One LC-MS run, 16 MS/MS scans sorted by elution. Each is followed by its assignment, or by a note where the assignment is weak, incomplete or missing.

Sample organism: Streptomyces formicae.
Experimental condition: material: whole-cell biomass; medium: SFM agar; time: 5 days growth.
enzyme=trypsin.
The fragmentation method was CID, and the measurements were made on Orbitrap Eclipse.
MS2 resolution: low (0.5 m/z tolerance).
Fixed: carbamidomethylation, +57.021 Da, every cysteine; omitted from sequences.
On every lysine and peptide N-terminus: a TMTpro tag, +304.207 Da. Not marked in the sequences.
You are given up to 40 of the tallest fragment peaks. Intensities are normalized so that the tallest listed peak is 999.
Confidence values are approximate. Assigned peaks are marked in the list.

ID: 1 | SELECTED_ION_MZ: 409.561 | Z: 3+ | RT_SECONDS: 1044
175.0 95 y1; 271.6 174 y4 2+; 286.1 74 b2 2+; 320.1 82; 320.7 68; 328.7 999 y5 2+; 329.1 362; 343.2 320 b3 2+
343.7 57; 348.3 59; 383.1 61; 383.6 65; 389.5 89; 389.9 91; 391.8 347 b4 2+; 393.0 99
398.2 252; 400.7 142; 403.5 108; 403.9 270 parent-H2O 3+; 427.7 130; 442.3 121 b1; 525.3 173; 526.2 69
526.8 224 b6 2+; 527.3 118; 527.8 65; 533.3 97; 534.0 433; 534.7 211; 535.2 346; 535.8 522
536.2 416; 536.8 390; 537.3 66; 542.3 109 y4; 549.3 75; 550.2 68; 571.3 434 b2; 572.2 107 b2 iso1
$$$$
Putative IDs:
* HENPNRR	0.99
Cleavages seen: 5 of 6
Order not shown by the fragments: N5-R6

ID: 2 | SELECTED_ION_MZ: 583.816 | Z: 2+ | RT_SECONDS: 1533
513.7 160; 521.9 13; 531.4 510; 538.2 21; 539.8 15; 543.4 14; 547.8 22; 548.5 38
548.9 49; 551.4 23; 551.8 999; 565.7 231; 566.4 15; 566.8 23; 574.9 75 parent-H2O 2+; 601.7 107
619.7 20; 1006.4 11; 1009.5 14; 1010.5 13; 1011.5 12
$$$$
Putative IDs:
* QQAAAAM[+15.9949]R	0.60

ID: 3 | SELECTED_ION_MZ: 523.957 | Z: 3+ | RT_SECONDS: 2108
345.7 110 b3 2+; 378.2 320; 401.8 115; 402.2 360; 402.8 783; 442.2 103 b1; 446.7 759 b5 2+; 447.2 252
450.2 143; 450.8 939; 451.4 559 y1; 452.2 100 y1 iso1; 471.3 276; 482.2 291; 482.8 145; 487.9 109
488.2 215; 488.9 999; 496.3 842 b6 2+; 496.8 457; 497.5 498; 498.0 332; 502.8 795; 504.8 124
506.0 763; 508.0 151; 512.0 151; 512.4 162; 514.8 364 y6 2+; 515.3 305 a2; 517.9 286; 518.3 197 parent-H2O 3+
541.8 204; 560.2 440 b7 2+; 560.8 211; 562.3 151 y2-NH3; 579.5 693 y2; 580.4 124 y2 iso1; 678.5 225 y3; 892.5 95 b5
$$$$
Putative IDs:
* HTM[+15.9949]SDVQK	0.99
Cleavages seen: 6 of 7
Order not shown by the fragments: S4-D5

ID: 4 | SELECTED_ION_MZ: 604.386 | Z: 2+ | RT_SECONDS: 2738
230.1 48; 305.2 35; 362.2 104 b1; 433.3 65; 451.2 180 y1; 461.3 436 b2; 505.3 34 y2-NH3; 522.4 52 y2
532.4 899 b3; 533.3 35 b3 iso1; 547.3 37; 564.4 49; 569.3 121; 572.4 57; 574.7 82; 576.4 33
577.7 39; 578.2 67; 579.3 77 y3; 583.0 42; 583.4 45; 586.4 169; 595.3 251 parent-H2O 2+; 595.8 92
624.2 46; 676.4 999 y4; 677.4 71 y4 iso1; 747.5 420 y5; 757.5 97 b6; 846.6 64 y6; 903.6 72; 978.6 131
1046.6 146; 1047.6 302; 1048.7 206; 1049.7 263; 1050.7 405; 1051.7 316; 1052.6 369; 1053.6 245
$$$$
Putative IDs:
* GVAPGAK	0.99
Cleavages seen: 6 of 6
Order not shown by the fragments: none

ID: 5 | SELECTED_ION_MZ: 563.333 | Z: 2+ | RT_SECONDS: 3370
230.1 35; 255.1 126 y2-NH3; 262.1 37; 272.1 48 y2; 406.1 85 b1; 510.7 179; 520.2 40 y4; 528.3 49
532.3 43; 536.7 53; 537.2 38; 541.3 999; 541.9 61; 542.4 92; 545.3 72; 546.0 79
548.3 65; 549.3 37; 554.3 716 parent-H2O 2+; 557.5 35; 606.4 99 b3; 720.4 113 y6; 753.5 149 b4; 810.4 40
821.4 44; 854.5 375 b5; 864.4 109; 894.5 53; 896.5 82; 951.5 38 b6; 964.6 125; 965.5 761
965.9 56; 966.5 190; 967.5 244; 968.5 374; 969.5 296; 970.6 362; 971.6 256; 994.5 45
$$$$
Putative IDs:
* TTVFTPR	0.99
Cleavages seen: 5 of 6
Order not shown by the fragments: T2-V3

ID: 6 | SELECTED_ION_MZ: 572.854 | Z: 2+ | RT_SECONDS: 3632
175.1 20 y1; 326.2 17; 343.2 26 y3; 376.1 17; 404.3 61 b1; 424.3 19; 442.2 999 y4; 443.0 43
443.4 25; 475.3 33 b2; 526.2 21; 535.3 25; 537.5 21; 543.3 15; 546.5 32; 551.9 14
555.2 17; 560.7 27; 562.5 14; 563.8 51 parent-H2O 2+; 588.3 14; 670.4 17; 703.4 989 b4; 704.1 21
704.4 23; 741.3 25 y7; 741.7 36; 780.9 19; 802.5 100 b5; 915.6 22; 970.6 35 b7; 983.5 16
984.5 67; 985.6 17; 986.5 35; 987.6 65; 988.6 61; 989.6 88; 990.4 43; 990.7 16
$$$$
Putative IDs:
* VALDVPAR	0.99
Cleavages seen: 5 of 7
Order not shown by the fragments: L3-D4, P6-A7

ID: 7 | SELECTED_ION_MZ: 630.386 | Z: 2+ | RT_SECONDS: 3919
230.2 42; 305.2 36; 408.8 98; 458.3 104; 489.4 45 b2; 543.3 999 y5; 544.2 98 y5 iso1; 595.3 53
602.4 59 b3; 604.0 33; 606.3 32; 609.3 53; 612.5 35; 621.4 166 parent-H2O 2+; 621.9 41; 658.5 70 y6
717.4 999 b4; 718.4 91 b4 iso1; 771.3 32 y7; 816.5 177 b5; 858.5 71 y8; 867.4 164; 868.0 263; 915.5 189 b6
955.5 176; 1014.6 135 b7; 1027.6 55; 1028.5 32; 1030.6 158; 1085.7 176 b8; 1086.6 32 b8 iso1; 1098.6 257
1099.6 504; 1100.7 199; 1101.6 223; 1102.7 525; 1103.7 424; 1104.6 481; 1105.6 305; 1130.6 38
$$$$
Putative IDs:
* PSIDVVVAR	0.99
Cleavages seen: 8 of 8
Order not shown by the fragments: none

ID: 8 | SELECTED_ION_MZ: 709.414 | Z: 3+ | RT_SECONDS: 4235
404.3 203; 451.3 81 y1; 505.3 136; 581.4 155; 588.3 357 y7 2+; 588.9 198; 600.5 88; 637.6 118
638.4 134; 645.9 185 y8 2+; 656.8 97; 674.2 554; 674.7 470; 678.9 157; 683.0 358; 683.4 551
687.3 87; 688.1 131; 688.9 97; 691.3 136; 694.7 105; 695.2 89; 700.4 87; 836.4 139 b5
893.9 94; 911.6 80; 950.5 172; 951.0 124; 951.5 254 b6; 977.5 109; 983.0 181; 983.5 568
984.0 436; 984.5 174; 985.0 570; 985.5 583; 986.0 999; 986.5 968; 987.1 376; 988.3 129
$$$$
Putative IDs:
* TLTTDDLVELNRK	0.90
Cleavages seen: 3 of 12
Order not shown by the fragments: T1-D5, L7-R12

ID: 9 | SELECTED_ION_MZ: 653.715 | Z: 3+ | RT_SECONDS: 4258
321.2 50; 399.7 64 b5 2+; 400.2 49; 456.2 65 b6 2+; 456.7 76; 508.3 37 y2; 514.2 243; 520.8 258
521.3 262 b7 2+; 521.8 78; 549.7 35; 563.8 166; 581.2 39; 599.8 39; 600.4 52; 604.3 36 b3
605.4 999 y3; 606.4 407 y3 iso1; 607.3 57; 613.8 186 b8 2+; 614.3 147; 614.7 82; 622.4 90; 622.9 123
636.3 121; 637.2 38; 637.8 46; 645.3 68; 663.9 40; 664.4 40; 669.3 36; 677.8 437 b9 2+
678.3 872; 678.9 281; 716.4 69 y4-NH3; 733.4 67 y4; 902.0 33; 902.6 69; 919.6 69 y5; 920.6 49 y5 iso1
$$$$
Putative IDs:
* SVIGHLEWQPGK	0.99
Cleavages seen: 7 of 11
Order not shown by the fragments: S1-I3, G4-H5, G11-K12

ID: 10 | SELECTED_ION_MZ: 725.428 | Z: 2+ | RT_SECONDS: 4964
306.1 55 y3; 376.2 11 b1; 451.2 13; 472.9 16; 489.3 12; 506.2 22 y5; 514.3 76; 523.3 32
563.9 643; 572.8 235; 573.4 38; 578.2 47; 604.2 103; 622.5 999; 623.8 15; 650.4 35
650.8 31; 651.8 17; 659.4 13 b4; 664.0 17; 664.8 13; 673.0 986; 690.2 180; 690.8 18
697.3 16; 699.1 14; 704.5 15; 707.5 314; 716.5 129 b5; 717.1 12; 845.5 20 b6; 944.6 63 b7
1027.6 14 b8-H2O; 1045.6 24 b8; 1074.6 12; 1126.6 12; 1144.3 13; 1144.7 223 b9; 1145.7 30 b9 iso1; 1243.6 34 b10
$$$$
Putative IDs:
* ALGIGEVTVVTS	0.90
Cleavages seen: 8 of 11
Order not shown by the fragments: L2-I4, T11-S12

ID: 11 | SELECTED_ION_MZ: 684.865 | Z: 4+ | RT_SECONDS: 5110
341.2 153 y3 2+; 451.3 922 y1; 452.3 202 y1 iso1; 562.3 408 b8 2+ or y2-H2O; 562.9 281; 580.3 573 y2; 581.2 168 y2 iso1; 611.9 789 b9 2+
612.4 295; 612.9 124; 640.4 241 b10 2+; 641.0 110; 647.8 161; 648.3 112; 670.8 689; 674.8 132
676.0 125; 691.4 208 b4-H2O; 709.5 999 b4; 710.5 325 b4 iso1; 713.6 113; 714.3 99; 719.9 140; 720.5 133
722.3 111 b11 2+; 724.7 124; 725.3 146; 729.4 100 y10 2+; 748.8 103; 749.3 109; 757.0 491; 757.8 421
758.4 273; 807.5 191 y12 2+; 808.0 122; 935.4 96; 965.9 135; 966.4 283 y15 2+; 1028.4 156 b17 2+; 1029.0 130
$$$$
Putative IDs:
* LFGSPPGYVGYEEGGQLTEK	0.90
Cleavages seen: 9 of 19
Order not shown by the fragments: L1-S4, P6-Y8, E12-L17

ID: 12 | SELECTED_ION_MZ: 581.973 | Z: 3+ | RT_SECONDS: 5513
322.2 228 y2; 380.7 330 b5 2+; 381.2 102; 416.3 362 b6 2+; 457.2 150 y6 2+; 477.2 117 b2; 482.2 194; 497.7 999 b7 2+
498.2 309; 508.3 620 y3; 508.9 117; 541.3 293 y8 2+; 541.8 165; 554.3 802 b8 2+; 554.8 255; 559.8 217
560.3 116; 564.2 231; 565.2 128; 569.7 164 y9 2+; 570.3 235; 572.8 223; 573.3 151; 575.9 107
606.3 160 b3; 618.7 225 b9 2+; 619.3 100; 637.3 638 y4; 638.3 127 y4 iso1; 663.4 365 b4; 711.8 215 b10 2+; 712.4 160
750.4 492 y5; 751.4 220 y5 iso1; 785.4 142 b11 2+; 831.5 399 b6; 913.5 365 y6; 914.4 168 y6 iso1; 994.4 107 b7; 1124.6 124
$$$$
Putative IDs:
* TAEGPAYLEWFR	0.99
Cleavages seen: 10 of 11
Order not shown by the fragments: T1-A2

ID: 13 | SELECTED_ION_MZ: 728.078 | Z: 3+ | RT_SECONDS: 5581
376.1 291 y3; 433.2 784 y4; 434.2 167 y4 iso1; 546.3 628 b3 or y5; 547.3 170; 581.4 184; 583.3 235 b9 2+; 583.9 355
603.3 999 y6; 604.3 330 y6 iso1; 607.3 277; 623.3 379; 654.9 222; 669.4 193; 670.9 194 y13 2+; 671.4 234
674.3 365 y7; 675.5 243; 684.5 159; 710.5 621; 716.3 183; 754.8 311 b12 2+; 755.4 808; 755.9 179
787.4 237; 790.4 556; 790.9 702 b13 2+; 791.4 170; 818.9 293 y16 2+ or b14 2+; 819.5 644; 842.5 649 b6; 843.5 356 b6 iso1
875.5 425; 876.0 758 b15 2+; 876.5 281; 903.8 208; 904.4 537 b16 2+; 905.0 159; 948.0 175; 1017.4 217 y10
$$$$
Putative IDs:
* GLAPAQPLIDEVAGLGSNR	0.90
Cleavages seen: 6 of 18
Order not shown by the fragments: G1-Q6, P7-I9, D10-V12, G14-L15, S17-R19

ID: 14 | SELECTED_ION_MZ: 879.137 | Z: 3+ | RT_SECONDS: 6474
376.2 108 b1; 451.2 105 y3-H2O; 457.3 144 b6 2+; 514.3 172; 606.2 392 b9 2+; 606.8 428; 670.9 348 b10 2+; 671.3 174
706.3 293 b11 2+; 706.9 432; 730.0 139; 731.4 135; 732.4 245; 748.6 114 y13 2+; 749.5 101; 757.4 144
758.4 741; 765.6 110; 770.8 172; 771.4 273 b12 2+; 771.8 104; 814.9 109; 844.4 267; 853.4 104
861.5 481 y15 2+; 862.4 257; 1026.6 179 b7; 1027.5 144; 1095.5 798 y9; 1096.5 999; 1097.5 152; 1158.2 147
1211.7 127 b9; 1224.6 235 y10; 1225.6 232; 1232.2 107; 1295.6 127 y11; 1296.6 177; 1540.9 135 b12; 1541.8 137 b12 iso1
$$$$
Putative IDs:
* APLLDVLNAEAEPSAEELFFR	0.90
Cleavages seen: 8 of 20
Order not shown by the fragments: P2-V6, P13-R21

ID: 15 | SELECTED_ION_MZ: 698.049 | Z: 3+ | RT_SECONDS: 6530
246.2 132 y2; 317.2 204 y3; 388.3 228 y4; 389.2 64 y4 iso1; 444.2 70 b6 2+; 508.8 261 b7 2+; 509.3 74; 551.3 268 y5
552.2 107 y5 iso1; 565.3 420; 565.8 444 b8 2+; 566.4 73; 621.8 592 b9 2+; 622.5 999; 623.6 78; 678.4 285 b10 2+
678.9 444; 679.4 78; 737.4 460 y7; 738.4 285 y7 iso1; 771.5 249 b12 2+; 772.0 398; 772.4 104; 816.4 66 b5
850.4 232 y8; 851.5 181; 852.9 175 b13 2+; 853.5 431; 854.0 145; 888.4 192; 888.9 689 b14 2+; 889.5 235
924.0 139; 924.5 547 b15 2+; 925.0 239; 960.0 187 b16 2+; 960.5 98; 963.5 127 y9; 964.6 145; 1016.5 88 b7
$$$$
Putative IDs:
* EPDAVAEIILDAYAAAR	0.99
Cleavages seen: 11 of 16
Order not shown by the fragments: E1-V5, D11-A12

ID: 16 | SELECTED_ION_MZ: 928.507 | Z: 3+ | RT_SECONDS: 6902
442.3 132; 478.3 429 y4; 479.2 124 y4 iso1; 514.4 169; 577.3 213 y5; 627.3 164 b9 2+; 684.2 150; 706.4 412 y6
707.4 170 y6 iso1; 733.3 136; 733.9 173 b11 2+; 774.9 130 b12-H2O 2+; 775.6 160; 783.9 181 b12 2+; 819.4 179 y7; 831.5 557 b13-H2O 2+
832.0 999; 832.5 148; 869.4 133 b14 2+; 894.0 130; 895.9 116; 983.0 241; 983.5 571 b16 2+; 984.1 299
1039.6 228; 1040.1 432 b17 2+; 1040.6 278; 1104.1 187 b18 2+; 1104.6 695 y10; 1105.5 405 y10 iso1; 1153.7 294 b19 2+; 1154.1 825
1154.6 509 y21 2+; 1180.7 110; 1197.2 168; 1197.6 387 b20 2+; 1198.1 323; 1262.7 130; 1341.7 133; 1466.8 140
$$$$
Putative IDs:
* ATVYNTLGELVTLGEVLEVSTDR	0.90
Cleavages seen: 11 of 22
Order not shown by the fragments: A1-T2, V3-E9, L10-V11, E15-V16, T21-R23